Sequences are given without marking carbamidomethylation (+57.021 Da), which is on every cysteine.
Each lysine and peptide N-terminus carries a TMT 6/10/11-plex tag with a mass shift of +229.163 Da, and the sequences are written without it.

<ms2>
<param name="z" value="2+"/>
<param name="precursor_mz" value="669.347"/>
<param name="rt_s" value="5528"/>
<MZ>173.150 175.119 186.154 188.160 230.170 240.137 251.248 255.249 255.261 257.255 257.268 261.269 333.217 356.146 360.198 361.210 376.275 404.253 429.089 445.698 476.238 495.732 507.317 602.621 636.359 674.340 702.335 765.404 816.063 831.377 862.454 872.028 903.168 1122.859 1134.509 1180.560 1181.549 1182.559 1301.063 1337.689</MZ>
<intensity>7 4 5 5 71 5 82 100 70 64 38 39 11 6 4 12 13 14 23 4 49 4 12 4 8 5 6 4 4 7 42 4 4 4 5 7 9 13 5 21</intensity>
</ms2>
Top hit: MDPEEMK
Conf.: very high, 99%
Molecular formula: C51[13C]8H98N10[15N]2O18S2
Calculated mass: 1336.6773 Da
Protein match: Translocase of outer mitochondrial membrane 5 homolog (yeast) (A0A3Q2CVK4)
Precursor neutral mass: 1336.679 Da
Fragment annotation: 230.170 intact tag; 333.217 a1; 356.146 int PEE; 361.210 b1; 376.275 y1; 476.238 b2; 507.317 y2; 636.359 y3; 674.340 a4; 702.335 b4; 765.404 y4; 831.377 b5; 862.454 y5; 1337.689 parent

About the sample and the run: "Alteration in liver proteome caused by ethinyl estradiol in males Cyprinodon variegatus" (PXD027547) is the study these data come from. Sample species: Cyprinodon variegatus. The digesting enzyme was trypsin. MS used: LTQ Orbitrap Elite.